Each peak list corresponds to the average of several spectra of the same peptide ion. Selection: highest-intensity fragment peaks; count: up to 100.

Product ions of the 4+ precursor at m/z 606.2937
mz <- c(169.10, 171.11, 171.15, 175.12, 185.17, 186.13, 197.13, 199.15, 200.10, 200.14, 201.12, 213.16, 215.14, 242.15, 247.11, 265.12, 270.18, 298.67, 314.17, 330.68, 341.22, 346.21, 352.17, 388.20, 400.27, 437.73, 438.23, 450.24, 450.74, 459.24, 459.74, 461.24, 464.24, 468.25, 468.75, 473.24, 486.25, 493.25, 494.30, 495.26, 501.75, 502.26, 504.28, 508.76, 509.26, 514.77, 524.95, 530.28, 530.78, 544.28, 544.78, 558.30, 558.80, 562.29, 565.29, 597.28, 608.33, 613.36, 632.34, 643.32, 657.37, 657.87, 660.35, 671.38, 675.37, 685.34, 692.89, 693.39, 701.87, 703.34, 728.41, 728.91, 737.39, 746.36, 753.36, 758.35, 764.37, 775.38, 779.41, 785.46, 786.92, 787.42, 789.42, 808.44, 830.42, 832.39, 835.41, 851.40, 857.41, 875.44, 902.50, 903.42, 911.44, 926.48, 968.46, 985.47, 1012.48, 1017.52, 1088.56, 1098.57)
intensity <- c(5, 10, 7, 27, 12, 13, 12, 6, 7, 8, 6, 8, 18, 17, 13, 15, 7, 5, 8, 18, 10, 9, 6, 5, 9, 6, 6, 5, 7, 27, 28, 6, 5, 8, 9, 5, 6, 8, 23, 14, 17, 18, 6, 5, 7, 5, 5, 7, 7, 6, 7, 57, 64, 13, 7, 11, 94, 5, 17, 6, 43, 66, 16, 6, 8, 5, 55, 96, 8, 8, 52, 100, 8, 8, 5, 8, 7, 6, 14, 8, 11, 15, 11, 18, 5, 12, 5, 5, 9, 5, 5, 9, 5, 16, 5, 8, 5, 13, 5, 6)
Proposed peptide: GKFGPHQ(deam)DMMFKDLNLTDAQK (90%)
Explained intensity: 11%
Source protein: Periplasmic chaperone Spy (spy, P77754)
Location: 42-62
Labelled peaks:
169.10: b2-NH3
186.13: b2
346.21: y3
461.24: y4
509.26: y9²⁺
544.28: y5-H2O
562.29: y5
657.37: y6-H2O
675.37: y6
746.36: y19³⁺
789.42: y7
835.41: y14²⁺
902.50: y8
968.46: y16²⁺
1017.52: y9

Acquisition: Taxonomy: Escherichia coli. The spectra were recorded with HCD fragmentation.